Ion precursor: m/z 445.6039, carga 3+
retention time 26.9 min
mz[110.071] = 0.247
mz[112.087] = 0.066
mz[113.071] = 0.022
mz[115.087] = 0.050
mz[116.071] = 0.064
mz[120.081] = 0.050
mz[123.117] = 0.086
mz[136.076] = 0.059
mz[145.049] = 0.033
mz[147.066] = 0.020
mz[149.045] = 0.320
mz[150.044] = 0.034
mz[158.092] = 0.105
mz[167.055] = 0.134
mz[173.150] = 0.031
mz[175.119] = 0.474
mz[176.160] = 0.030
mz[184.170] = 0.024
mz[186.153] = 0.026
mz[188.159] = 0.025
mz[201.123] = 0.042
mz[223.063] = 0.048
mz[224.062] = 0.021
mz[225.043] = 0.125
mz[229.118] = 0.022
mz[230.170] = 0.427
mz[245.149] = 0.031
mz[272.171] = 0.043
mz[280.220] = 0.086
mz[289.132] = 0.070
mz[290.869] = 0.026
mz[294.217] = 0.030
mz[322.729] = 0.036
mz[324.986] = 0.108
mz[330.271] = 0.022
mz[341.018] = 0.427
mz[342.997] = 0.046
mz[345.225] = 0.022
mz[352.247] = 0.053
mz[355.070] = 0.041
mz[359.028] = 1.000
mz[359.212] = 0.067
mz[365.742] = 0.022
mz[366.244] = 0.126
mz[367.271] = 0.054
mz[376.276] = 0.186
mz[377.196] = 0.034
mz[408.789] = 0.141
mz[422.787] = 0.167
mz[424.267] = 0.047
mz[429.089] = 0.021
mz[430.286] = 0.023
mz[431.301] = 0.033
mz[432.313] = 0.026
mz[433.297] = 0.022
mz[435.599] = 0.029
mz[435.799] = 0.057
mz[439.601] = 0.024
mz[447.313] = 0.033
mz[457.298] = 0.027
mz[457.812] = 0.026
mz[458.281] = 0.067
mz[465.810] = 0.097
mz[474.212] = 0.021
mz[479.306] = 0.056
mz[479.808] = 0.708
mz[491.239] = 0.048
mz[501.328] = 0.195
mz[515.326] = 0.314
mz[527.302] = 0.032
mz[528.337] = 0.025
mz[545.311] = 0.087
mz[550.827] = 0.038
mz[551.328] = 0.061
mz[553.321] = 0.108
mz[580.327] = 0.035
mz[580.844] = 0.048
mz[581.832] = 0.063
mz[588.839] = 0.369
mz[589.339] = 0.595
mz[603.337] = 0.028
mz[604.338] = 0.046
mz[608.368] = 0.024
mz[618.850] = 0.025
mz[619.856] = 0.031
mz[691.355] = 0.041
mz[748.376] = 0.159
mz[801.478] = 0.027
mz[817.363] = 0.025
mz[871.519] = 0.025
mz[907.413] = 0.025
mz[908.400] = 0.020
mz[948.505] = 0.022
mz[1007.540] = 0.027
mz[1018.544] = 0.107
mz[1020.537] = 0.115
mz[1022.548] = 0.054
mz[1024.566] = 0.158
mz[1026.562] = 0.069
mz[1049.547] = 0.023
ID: (tmt)-K(tmt)GSINAMR 99%
Formula: C51[13C]8H105N15[15N]2O15S; Monoisotopic mass: 1333.7906 Da; Explained intensity: 30%; Cleavages seen: 7 of 7; From protein: Glutathione S-transferase kappa 1 (Gstk1, Q9DCM2); Location: 94-101; Observed mass: 1333.790 Da
Fragment ions:
- 479.808: b5++
- 175.119: y1+
- 230.170: intact tag
- 515.326: b6++
- 422.787: b4++
- 748.376: y7+
- 366.244: b3++
- 158.092: y1-NH3+
- 289.132: y2-NH3+
- 112.087: imm R-NH3
- 491.239: y4+
- 580.844: b7++
- 691.355: y6+
- 322.729: b2++
- 377.196: y3+
- 294.217: b1++
- 439.601: p-H2O+++
- 474.212: y4-NH3+

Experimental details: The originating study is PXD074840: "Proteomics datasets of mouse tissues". Origin (species): Mus musculus. Tissue-resolved proteome and N-glycoproteome atlas of adult male and female C57BL/6N mice across many tissues. Each tissue was analysed as a TMT 11-plex set of five males and five females plus a pooled reference. Conditions of this sample: strain: C57BL/6N; sex: male and female mixed in TMT set. Proteins were subjected to digestion with trypsin. Setup: Orbitrap Exploris 240, HCD.